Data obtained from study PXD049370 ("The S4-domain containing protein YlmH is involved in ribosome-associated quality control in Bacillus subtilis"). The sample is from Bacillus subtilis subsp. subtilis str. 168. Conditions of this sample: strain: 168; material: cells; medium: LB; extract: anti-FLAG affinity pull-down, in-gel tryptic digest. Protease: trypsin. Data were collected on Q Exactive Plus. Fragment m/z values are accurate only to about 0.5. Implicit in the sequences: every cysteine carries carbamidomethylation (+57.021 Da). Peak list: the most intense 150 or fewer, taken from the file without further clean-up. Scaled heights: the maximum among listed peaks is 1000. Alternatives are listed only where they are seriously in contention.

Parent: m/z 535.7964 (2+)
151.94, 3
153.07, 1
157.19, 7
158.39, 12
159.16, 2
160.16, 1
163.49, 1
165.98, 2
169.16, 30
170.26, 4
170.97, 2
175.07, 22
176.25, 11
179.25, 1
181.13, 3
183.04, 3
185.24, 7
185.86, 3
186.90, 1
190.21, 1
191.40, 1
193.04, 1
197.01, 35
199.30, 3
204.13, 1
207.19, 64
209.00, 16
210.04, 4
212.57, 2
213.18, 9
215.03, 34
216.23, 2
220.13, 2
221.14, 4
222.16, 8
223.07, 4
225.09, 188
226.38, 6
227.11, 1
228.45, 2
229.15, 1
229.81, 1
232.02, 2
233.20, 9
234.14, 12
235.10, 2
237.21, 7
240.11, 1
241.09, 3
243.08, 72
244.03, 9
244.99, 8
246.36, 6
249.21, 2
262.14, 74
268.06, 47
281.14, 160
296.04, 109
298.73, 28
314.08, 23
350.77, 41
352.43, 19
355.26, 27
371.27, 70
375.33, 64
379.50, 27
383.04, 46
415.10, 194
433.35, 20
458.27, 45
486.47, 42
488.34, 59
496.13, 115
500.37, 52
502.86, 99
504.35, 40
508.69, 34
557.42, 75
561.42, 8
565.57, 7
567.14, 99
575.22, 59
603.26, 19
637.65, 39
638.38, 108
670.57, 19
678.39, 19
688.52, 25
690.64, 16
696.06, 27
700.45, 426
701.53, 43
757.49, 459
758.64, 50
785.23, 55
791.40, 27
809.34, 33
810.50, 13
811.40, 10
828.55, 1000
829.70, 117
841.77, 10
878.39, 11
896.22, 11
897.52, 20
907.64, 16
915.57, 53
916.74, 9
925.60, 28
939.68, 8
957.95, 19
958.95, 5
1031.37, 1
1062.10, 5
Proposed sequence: (ac)-ISAGPDLISR (likely, 65%)
Neutral mass: 1069.578 Da
Fragment matches: {"828.55": "y8", "757.49": "y7", "700.45": "y6", "415.10": "y8^2+", "225.09": "b2-H2O", "829.70": "y8 isotope", "262.14": "y2", "243.08": "b2", "371.27": "b4", "375.33": "y3", "488.34": "y4", "915.57": "y9", "758.64": "y7 isotope", "458.27": "y9^2+", "701.53": "y6 isotope", "350.77": "y6^2+", "791.40": "b8-H2O", "175.07": "y1", "916.74": "y9 isotope"}